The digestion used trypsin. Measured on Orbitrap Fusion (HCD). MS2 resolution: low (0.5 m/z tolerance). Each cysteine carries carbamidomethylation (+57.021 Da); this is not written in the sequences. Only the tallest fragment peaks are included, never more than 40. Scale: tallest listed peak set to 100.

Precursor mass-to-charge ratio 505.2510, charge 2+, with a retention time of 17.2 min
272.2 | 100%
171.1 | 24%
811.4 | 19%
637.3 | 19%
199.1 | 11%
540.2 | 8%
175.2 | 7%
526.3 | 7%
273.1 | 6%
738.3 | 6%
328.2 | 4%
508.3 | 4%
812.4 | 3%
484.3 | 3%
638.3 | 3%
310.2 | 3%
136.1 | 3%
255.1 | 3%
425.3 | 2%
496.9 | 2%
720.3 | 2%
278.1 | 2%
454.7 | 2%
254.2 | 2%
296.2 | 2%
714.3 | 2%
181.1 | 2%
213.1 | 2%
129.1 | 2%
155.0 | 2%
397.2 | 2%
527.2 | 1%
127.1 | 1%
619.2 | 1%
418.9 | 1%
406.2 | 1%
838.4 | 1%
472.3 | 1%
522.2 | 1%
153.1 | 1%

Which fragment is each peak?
[(272.2, "y2"), (171.1, "a2"), (811.4, "y7"), (199.1, "b2"), (175.2, "y1"), (526.3, "b5"), (738.3, "b7"), (508.3, "b5-H2O"), (812.4, "y7+i"), (484.3, "y4"), (255.1, "y2-NH3"), (720.3, "b7-H2O"), (278.1, "b3-H2O"), (454.7, "y8^2"), (254.2, "y2-H2O"), (296.2, "b3"), (714.3, "y6"), (181.1, "b2-H2O"), (397.2, "b4"), (527.2, "b5+i")]

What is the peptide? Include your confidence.
TPPTEPDPR, near certain

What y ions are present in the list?
y1, y2, y4, y6, y7 and y8.

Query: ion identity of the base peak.
Peak m/z 272.2 -> y2: the last 2 residues (PR), charge 1+.

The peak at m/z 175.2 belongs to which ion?
That peak, m/z 175.2, is y1: the last residue (R), charge 1+.

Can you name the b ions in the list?
b2, b3, b4, b5 and b7.